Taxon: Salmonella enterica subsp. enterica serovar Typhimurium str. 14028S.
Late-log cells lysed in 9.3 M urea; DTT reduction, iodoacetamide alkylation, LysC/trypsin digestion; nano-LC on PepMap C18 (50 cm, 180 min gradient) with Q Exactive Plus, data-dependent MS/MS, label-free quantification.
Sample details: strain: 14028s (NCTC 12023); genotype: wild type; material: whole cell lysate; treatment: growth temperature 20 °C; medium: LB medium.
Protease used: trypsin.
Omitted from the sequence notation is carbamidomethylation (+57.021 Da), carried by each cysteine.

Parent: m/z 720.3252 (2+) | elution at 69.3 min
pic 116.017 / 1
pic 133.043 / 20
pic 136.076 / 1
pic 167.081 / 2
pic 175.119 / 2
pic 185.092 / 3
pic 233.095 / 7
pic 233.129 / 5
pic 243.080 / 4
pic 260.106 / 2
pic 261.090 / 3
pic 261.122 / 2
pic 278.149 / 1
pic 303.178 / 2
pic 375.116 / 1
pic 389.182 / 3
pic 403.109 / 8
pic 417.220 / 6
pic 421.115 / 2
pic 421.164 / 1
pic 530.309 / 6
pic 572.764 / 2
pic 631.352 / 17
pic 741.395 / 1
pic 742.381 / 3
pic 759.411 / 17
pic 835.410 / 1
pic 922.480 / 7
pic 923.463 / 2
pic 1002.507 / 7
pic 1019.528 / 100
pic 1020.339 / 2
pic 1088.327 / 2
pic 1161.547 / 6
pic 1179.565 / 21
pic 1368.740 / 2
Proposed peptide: EMCPYQTLNQR
Confidence in the match: near certain, 99%
Modifications: only the fixed ones; Mass error: +1.8 ppm; Share of listed intensity explained: 91%; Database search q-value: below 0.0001; Measured neutral mass: 1438.636 Da; Order taken from the database: E1-M2
Peak labels: y8 (1019.528), y9 (1179.565), C(cam) immonium (133.043), y6 (759.411), y5 (631.352), b3-H2O (403.109), y7 (922.480), y8-NH3 (1002.507), a2 (233.095), y3 (417.220), y9-H2O (1161.547), y4 (530.309), int(PY-CO) (233.129), b2-H2O (243.080), b2 (261.090), int(PYQ) (389.182), y6-NH3 (742.381), y1 (175.119), int(PY) (261.122), y2 (303.178), y6-H2O (741.395), Y immonium (136.076)